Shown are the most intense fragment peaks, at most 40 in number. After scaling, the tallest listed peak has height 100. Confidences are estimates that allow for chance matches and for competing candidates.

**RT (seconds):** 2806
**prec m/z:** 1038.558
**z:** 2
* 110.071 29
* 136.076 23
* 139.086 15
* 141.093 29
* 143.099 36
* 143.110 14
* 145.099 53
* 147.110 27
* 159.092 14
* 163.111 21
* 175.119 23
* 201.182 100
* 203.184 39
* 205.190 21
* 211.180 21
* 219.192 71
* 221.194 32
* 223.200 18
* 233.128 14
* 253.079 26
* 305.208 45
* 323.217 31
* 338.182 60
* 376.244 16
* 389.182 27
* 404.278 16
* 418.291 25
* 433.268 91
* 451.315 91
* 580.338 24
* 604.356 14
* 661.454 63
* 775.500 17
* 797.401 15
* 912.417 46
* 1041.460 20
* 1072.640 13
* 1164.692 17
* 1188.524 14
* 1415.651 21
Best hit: (itraq8)-QFGC(cam)N(deam)EFLNPLK(itraq8)
ID confidence: 99%
Modified residues: an iTRAQ 8-plex tag on the N-terminus, carbamidomethylation on C4, deamidation on N5 and an iTRAQ 8-plex tag on K12
Elemental formula: C80[13C]14H146N22[15N]2O26S
Calculated monoisotopic mass: 2075.0971 Da
Intensity explained: 31%
Cleavages seen: 8 of 11
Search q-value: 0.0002
Organism: Penaeus vannamei
Measured neutral mass: 2075.101 Da
Peak identities: 433.27 b1; 451.32 y1; 580.34 b2; 661.45 y3; 775.50 y4; 912.42 b5; 1041.46 b6; 1164.69 y7; 1188.52 b7; 1415.65 b9

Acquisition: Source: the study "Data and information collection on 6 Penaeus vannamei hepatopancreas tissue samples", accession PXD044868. The analysed material came from Penaeus vannamei. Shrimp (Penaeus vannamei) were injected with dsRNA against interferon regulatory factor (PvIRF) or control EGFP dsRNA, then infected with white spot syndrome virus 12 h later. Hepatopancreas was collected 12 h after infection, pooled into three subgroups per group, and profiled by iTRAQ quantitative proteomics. The sample: material: hepatopancreas; treatment: white spot syndrome virus infection; time: 12 h post infection. Proteolysis was carried out with trypsin. Instrument: Q Exactive HF.